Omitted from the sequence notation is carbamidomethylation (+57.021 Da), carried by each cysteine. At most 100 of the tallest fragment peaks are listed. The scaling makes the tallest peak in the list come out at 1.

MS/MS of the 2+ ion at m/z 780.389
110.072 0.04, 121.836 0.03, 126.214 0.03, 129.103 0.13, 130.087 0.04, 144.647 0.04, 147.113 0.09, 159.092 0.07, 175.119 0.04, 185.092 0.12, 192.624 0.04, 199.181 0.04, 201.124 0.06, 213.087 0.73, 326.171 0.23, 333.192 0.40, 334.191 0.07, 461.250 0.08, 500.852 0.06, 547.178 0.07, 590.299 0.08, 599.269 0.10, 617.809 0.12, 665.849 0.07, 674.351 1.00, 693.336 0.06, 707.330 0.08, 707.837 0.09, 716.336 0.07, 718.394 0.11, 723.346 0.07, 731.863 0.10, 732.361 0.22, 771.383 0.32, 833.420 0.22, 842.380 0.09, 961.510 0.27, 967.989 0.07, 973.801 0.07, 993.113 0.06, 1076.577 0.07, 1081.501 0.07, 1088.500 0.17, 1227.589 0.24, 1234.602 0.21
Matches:
1) PDLGTDKDKEQWK (prob. 99%)
Cleavages seen: 10 of 12; Species: Homo sapiens; Precursor neutral mass: 1558.763 Da
Assignments: {"y1-H2O": 129.10, "y1-NH3": 130.09, "y1": 147.11, "W immonium": 159.09, "a2": 185.09, "b2": 213.09, "b3": 326.17, "y2": 333.19, "y3": 461.25, "y4": 590.30, "b6": 599.27, "y10^2": 617.81, "y11^2": 674.35, "b12^2": 707.33, "b12^2 M+1": 707.84, "y5": 718.39, "y12-NH3^2": 723.35, "y12^2": 731.86, "p-H2O^2": 771.38, "y6": 833.42, "b8": 842.38, "y7": 961.51, "b11": 1227.59, "y10": 1234.60}

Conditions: The sample was prepared from Homo sapiens. Fragmentation was done with HCD.